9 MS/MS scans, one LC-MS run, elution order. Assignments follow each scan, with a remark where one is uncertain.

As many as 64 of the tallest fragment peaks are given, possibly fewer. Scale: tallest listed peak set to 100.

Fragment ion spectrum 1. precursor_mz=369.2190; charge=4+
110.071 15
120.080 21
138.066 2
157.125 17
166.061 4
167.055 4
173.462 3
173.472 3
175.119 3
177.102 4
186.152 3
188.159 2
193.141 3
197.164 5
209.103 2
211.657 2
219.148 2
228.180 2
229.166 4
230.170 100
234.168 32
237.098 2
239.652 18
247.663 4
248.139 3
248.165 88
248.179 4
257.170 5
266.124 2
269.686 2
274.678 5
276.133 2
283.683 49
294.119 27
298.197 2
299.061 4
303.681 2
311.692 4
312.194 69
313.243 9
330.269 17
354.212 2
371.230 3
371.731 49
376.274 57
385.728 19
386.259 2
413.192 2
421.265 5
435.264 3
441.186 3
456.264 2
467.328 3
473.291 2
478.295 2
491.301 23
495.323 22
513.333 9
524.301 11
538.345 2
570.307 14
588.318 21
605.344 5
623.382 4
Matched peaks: immonium H 110.071 | immonium F 120.080 | internal-HA 209.103 | tag ion 230.170 | b2-NH3^2 239.652 | b2^2 248.165 | internal-HAG 266.124 | b3-H2O^2 274.678 | internal-AGF 276.133 | b3^2 283.683 | b4-NH3^2 303.681 | b4^2 312.194 | a1 330.269 | y1 376.274 | b5^2 385.728 | internal-HAGF 413.192 | b6^2 435.264 | a2 467.328 | y2-H2O 473.291 | b2-NH3 478.295 | y2 491.301 | b2 495.323 | y3-NH3 588.318 | y3 605.344 | b4 623.382
Best match: [TMT6plex]-KHAGFVNDK[TMT6plex]
Confidence: likely
Alternative assignments: K[TMT6plex]HAGFVNDK[TMT6plex] (unlikely)
These differ only in where the modification sits.
Protein's organism: Chaetomium thermophilum

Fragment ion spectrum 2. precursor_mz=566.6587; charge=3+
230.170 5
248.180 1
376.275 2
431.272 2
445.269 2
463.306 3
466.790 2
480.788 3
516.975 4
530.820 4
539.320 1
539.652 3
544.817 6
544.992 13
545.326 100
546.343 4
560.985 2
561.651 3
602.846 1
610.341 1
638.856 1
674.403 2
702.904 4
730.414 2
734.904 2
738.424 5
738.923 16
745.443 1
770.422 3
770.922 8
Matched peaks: tag ion 230.170 | y1 376.275 | b4^2 445.269 | y2 463.306 | b5^2 480.788 | b6^2 544.817 | p-CH4SO^3 545.326 | y3-CH4SO 546.343 | p-NH3^3 560.985 | y3 610.341 | y4-CH4SO 674.403 | y5-CH4SO 745.443
Best match: [TMT6plex]-K[TMT6plex]GGM[Carbamidomethyl]AQM[Oxidation]SK[TMT6plex]
Confidence: possible

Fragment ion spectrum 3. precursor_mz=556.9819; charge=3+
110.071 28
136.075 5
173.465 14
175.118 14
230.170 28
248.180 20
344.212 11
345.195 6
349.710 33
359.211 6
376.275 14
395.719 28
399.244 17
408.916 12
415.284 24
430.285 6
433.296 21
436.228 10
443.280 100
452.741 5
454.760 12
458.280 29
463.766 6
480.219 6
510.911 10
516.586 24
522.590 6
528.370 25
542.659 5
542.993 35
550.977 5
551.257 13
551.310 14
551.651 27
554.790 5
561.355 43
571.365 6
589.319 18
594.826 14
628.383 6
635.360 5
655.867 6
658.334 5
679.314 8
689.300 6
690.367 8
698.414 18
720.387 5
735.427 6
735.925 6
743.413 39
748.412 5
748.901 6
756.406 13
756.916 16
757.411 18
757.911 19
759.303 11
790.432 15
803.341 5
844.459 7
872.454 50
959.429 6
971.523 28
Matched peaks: none
Best match: unidentified

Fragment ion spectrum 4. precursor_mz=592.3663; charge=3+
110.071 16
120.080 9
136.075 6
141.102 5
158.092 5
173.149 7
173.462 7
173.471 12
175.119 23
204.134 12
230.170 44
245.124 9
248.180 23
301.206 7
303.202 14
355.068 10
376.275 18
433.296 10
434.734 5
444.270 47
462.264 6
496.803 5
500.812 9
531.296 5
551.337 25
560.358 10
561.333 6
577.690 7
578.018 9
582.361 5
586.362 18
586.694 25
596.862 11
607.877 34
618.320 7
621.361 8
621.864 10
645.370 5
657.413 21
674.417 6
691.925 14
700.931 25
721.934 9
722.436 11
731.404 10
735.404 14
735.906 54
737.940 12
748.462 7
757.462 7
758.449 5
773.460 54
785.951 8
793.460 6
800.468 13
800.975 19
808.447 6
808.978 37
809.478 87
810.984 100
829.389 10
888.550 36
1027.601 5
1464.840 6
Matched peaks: y1-NH3 158.092 | y1 175.119 | tag ion 230.170 | y2-NH3 245.124 | b1 301.206 | b4^2 444.270 | y4 462.264 | b5^2 500.812 | b6^2 551.337 | y5 561.333 | p-H2O^3 586.362 | p-H2O^3 13C 586.694 | b7^2 607.877 | b8^2 657.413 | y6 674.417 | b9-H2O^2 691.925 | b9^2 700.931 | y11^2 737.940 | b10-H2O^2 748.462 | b10^2 757.462 | y8 888.550
Best match: [TMT6plex]-AGK[TMT6plex]D[Carbamidomethyl]LTIVSLSR
Confidence: likely

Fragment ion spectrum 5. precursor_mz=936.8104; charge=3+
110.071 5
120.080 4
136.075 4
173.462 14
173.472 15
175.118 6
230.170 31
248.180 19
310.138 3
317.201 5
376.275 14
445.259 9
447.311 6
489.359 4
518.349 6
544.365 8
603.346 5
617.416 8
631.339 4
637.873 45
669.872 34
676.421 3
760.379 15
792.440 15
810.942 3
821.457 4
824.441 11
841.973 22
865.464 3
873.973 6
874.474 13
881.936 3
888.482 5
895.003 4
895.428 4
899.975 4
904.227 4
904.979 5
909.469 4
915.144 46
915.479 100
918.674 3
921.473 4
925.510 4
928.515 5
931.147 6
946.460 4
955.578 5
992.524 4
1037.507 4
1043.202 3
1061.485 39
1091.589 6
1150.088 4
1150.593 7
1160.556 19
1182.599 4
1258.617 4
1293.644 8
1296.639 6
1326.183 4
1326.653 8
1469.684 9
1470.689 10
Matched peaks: immonium Y 136.075 | tag ion 230.170 | internal-PPD 310.138 | b1 317.201 | y1 376.275 | b2 445.259 | y2 447.311 | y3 518.349 | a3 603.346 | y4 617.416 | b3 631.339 | y10-CH4SO^2 637.873 | y10^2 669.872 | b4 760.379 | y13-CH4SO^2 792.440 | y13^2 824.441 | y14-CH4SO^2 841.973 | y14-NH3^2 865.464 | y14^2 873.973 | y14^2 13C 874.474 | p-CH4SO^3 915.144 | p-CH4SO^3 13C 915.479 | b5 946.460 | y8-CH4SO 955.578 | b6 1061.485 | b7 1160.556 | b10 1469.684 | b10 13C 1470.689
Best match: [TMT6plex]-SQWEWDVPPDYRPGM[Oxidation]TVAAK[TMT6plex] picked at isotope +1
Confidence: probable
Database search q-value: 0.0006; Protein's organism: Chaetomium thermophilum

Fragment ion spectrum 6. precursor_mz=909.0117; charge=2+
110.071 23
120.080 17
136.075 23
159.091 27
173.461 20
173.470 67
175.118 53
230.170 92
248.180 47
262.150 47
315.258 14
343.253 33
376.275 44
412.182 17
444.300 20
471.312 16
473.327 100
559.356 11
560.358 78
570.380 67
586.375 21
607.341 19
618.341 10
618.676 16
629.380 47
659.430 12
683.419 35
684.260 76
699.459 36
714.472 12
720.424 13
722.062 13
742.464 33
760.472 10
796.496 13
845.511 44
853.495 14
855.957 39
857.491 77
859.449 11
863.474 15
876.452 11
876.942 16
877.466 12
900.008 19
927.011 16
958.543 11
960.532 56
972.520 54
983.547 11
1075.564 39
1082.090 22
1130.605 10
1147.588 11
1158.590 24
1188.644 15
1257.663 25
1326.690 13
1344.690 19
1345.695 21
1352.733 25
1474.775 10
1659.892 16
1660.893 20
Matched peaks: immonium W 159.091 | tag ion 230.170 | a1 315.258 | b1 343.253 | y1 376.275 | b2 444.300 | y2 473.327 | y3 560.358 | b4 629.380 | y4 659.430 | a5 714.472 | b5 742.464 | y5 845.511 | b6 857.491 | p-H2O^2 900.008 | y6 960.532 | b7 972.520 | y7 1075.564 | a8 1130.605 | b8 1158.590 | y8 1188.644 | b9 1257.663 | b10-H2O 1326.690 | b10 1344.690 | b10 13C 1345.695 | y11 1474.775
Best match: [TMT6plex]-LTGQLN[Deamidated]DWVSPK[TMT6plex]
Confidence: confident
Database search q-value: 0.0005; Protein's organism: Chaetomium thermophilum

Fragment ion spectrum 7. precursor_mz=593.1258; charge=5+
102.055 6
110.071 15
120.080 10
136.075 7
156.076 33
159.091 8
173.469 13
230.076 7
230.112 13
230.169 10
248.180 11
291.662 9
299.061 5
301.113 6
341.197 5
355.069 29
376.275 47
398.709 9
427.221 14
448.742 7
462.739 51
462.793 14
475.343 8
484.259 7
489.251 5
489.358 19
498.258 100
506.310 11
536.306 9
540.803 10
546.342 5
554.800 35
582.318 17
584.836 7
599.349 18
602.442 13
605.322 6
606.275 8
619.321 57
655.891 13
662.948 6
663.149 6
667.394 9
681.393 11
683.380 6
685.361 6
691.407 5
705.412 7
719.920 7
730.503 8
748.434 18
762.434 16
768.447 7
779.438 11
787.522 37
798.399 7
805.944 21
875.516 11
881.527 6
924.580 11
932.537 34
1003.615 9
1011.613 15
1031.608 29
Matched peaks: immonium E 102.055 | immonium H 110.071 | immonium W 159.091 | internal-DGG 230.076 | tag ion 230.169 | b4^2 291.662 | internal-DGGA 301.113 | b5^2 341.197 | y1 376.275 | b6^2 398.709 | b7^2 427.221 | b8^2 462.739 | y6^2 462.793 | b9-H2O^2 489.251 | y2 489.358 | b9^2 498.258 | y7^2 506.310 | b10^2 554.800 | b4 582.318 | y8^2 599.349 | y3 602.442 | b11^2 619.321 | y9^2 655.891 | y10^2 691.407 | y11^2 719.920 | y4 730.503 | y12^2 748.434 | y5 787.522 | y13^2 805.944 | y6 924.580 | y7 1011.613
Best match: [TMT6plex]-AGSHVN[Deamidated]GAAIEIDGGALWSHGQLLK[TMT6plex] picked at isotope +1
Confidence: probable
Protein's organism: Chaetomium thermophilum

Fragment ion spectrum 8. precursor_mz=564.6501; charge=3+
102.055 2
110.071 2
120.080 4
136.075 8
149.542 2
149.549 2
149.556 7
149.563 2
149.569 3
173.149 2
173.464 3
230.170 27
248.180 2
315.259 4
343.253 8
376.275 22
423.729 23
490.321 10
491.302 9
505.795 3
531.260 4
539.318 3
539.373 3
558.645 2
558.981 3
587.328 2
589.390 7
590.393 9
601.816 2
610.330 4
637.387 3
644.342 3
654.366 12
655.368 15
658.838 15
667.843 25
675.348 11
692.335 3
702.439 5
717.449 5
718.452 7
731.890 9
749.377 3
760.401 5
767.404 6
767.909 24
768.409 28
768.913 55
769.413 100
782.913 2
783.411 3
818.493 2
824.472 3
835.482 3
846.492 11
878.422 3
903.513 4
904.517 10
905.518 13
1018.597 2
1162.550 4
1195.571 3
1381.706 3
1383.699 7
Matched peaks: none
Best match: unknown

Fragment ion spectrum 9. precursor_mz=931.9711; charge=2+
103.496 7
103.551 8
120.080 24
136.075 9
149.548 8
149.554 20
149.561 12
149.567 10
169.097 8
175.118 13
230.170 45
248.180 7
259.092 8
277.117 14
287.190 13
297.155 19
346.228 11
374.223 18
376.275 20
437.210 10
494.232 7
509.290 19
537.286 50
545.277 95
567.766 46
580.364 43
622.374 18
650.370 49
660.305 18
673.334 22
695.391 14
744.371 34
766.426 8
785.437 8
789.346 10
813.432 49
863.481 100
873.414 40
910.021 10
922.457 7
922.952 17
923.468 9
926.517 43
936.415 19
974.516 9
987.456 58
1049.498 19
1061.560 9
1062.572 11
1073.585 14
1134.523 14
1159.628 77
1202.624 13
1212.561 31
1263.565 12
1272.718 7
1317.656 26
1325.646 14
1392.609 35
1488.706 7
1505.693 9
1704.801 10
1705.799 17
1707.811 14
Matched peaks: immonium F 120.080 | immonium Y 136.075 | y1 175.118 | tag ion 230.170 | internal-FE 277.117 | b1 287.190 | a2 346.228 | b2 374.223 | a3 509.290 | b3 537.286 | y5 545.277 | a4 622.374 | b4 650.370 | y6 660.305 | a5 785.437 | y7 789.346 | b5 813.432 | p-H2O^2 922.457 | p-NH3^2 922.952 | b6 926.517 | y8 936.415 | y9 1049.498 | b7 1073.585 | b8 1202.624 | y10 1212.561 | b9 1317.656 | y11 1325.646 | y12 1488.706
Best match: [TMT6plex]-GSYIYLFEDANQGR picked at isotope +1
Confidence: confident
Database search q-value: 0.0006; Protein's organism: Chaetomium thermophilum

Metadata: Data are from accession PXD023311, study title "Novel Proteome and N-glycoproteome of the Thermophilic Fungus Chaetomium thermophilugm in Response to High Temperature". The sample under study is from Thermochaetoides thermophila. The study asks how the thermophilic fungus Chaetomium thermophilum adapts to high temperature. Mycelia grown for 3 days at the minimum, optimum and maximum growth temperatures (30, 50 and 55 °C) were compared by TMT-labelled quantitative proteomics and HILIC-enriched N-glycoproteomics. The sample: strain: CGMCC 3.17990; material: mycelium; medium: CCM medium; time: 3 days growth; temperature: 30, 50 and 55 °C mixed in one TMT set; fraction: 4. Peptides were produced with trypsin as the protease. Fragmentation by HCD; spectra measured on Q Exactive Plus.